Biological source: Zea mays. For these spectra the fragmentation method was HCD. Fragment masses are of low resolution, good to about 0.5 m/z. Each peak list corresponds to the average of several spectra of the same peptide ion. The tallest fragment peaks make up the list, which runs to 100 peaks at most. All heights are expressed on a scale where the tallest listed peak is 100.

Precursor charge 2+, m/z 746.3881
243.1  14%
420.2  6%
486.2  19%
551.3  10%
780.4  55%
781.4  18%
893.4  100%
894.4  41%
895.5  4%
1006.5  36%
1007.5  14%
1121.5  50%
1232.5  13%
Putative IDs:
1. EIQDILDDIYVR (confidence 0.90)
Elemental formula: C66H106N16O23
Stretches of unproven order: E1-I2, D7-R12
Peak annotations:
mz,ion
780.4,y6
893.4,y7
1006.5,y8
1121.5,y9
243.1,b2
486.2,b4
420.2,y3-NH3
1232.5,y10-NH3
781.4,y6 isotope
894.4,y7 isotope
1007.5,y8 isotope